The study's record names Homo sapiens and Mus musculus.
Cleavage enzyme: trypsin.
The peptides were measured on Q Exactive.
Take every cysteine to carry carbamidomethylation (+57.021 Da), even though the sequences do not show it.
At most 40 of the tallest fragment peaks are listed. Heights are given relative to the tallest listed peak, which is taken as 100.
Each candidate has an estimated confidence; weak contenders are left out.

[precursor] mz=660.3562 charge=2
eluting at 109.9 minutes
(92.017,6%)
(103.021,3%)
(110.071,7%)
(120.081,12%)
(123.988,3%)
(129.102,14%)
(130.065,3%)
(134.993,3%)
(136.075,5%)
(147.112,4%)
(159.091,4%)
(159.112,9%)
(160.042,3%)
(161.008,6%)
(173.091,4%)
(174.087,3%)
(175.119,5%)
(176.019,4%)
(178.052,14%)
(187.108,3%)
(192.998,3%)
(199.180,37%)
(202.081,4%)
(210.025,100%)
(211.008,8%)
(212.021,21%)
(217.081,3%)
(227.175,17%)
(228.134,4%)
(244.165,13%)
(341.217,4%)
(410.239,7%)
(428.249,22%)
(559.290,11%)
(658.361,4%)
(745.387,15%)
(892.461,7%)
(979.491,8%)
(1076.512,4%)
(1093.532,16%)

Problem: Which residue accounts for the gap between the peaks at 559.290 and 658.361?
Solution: The gap equals 99.071 and corresponds to valine (V), which has a residue mass of 99.068.

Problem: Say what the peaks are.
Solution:
147.11	y1
244.17	y2
559.29	y5
658.36	y6
745.39	y7
979.49	y9
1093.53	y10
227.18	b2
341.22	b3
428.25	b4
892.46	b8
129.10	y1-H2O
1076.51	y10-NH3
410.24	b4-H2O
199.18	a2
159.11	int. SV-CO
174.09	int. NS-CO
187.11	int. SV
202.08	int. NS
228.13	int. LN
120.08	Imm-F

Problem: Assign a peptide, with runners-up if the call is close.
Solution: ILNSFSVMPSPK, probability 0.99

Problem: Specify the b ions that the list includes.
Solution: b2, b3, b4 and b8.

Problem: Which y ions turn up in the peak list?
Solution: y1, y2, y5, y6, y7, y9 and y10.